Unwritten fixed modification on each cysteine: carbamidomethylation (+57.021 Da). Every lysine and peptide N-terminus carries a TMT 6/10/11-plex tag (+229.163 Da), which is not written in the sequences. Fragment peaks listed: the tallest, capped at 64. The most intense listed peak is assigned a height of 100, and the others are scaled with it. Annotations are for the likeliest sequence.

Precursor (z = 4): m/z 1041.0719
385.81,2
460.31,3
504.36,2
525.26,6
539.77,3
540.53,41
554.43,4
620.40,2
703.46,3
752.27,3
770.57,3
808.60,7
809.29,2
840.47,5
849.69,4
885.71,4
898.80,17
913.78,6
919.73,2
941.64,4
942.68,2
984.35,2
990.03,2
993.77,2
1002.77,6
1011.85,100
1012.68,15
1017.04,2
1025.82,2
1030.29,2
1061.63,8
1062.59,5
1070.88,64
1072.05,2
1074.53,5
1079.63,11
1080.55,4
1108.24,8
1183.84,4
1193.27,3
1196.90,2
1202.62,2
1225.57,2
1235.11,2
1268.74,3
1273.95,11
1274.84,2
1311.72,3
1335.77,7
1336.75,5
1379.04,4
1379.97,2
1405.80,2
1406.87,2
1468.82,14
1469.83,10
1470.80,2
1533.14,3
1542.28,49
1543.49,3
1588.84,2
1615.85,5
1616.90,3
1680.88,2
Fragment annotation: y8 840.47; y9 941.64; y11 1183.84; y14 1468.82; y17 2+ 1011.85; y23 2+ 1273.95; y25 2+ 1379.04; y25 3+ 919.73; y29 2+ 1542.28; b2 460.31; b5 770.57; b5 2+ 385.81; b8 1079.63; b8 2+ 540.53; b12 1405.80; b12 2+ 703.46; b14 1615.85; b14 2+ 808.60; b16 2+ 885.71; b20 2+ 1070.88; b23 3+ 898.80; b29 3+ 1108.24; b8-H2O or b20-H2O 2+ 1061.63; y9 isotope 942.68; b8 isotope 1080.55; b12 isotope 1406.87; y14 isotope 1469.83; b14 isotope 1616.90
Plausible peptides: {"ETPGRPPDPTGAPLPGPTGDPVKPTSLETPSAPLLSR": "99%"}
Modifications: only the fixed ones
Error: +1.5 ppm
Share of listed intensity explained: 76%
Cleavages seen: 11 of 36
Protein: Patatin-like phospholipase domain-containing protein 6 (PNPLA6, Q8IY17)
Residues whose order the peaks leave open: E1-T2, P3-R5, P6-D8, P9-A12, P13-L14, P15-G16, P17-D20, P21-K23, P24-S26, L27-E28, P30-R37

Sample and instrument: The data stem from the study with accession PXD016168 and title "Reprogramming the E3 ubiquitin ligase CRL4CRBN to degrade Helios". The sample under study is from Homo sapiens. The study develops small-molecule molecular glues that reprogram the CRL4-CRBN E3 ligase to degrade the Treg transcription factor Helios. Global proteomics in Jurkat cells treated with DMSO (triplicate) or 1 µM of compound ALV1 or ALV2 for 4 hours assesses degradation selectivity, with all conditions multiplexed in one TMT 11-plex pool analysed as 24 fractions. Conditions of this sample: run type: fraction series; strain: Jurkat; material: cells; health: T-cell acute lymphoblastic leukemia cell line; time: 4 hours; tmt channels: vehicle (DMSO) x3, ALV1 1 µM, ALV2 1 µM; fraction: 24. Protein digestion was performed with trypsin. Measured on Orbitrap Fusion Lumos (CID). Fragments were measured at unit resolution, so match them within 0.5 m/z.